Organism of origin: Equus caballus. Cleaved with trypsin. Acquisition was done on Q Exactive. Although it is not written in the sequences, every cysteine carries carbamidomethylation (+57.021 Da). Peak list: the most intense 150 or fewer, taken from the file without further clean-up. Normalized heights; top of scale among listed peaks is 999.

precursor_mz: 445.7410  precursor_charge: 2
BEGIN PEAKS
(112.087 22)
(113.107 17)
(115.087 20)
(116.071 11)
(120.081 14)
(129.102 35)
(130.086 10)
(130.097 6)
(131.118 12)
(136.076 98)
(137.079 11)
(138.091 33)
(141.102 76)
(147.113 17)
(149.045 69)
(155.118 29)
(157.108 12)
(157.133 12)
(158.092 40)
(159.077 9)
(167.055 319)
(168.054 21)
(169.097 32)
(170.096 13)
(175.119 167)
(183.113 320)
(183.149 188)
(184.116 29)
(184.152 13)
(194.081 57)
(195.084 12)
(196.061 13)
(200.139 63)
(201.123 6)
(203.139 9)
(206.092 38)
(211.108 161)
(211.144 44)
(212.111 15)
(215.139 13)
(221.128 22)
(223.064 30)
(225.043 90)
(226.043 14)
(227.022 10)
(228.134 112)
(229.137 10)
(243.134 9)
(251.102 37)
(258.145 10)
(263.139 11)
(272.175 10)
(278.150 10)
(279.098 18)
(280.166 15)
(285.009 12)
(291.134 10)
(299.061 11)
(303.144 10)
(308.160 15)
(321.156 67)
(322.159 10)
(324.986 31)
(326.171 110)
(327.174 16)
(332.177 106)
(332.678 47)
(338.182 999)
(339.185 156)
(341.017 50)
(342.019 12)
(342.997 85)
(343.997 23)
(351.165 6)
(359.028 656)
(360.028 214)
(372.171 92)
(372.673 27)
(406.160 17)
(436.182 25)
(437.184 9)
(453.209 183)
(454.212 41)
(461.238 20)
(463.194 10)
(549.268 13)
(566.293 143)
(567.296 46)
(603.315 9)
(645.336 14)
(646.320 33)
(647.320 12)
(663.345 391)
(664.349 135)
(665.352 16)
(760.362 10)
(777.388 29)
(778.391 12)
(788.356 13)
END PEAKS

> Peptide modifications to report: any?
Negative.

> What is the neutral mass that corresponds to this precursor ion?
Computed: 889.467 Da. Method: (m/z − 1.00728) × 2.

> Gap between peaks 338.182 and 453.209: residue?
The spacing comes out at 115.027. That corresponds to aspartate (D), residue mass 115.027.

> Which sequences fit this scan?
LNPLDYR (0.99)

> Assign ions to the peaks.
112.087 imm. R-NH3, 136.076 imm. Y, 137.079 imm. Y+i, 157.108 y1-H2O, 158.092 y1-NH3, 175.119 y1, 183.149 int. PL-CO, 184.152 int. PL-CO+i, 200.139 a2, 211.108 b2-NH3, 211.144 int. PL, 212.111 b2-NH3+i, 228.134 b2, 229.137 b2+i, 251.102 int. DY-CO, 279.098 int. DY, 308.160 b3-NH3, 321.156 y2-NH3, 322.159 y2-NH3+i, 326.171 int. PLD, 327.174 int. PLD+i, 332.177 y5^2, 332.678 y5^2+i, 338.182 y2, 339.185 y2+i, 436.182 y3-NH3, 437.184 y3-NH3+i, 453.209 y3, 454.212 y3+i, 549.268 y4-NH3, 566.293 y4, 567.296 y4+i, 645.336 y5-H2O, 646.320 y5-NH3, 647.320 y5-NH3+i, 663.345 y5, 664.349 y5+i, 665.352 y5+2i, 760.362 y6-NH3, 777.388 y6, 778.391 y6+i

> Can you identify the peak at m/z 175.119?
Peak m/z 175.119 -> y1: the last residue (R), charge 1+.

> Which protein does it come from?
C4a anaphylatoxin (LOC100059239, A0A9L0R7H5), residues 948 to 954 (shared; other genes: 1).